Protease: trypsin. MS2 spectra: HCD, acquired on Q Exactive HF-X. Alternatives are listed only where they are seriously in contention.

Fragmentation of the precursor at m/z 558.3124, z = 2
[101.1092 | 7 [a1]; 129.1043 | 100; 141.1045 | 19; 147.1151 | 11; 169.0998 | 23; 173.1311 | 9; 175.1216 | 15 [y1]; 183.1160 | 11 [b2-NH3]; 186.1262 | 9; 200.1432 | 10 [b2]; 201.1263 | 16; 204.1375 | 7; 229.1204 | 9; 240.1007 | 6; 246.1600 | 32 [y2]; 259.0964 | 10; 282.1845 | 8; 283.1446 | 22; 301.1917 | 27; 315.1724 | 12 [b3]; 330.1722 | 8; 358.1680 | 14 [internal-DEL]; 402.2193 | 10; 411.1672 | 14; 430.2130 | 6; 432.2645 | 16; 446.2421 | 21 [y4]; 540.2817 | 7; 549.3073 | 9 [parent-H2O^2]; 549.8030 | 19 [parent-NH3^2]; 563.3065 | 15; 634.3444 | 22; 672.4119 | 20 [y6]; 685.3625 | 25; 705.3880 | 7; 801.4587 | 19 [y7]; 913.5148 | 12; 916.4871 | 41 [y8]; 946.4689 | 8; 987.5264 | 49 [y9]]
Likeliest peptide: KADELIAEAR
Match confidence: very strong, 99%
Monoisotopic mass: 1114.5982 Da; Protein's organism: Brochothrix thermosphacta; Measured neutral mass: 1114.610 Da; Order not fixed by the main ion series: A7-E8